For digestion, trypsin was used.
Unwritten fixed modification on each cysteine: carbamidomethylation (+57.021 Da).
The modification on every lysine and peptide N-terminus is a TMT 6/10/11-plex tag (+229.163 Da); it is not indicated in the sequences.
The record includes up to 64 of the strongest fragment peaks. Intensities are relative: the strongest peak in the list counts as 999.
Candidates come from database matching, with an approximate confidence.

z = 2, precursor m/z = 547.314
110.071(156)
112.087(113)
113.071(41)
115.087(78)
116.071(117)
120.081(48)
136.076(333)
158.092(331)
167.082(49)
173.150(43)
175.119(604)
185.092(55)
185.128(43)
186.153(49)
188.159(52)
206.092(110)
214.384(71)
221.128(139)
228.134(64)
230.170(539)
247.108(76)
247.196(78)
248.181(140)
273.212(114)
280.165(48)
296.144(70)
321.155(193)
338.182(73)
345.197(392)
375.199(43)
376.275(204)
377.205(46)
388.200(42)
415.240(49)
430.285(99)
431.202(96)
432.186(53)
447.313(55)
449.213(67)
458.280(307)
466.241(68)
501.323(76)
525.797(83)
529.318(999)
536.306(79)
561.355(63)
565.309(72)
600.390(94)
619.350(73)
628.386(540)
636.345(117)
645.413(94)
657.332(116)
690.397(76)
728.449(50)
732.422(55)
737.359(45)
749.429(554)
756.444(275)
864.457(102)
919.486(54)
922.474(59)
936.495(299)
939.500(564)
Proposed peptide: DLAVQYR
ID confidence: 99%
Competing matches: none found
Modifications: only the fixed ones
Elemental formula: C46[13C]4H81N12[15N]O14
Monoisotopic mass: 1092.6130 Da
Matched intensity: 61%
Precursor neutral mass: 1092.613 Da
Order not fixed by the main ion series: none
Ions assigned: b3 529.318, y1 175.119, y6 749.429, b4 628.386, whole tag 230.170, b1 345.197, immonium Y 136.076, y1-NH3 158.092, b2 458.280, b5 756.444, y2-NH3 321.155, y5 636.345, immonium R-NH3 112.087, a2 430.285, a4 600.390, a3 501.323, y2 338.182, y4 565.309, y3 466.241, y3-NH3 449.213, internal-VQ 228.134, a5 728.449, internal-LA 185.128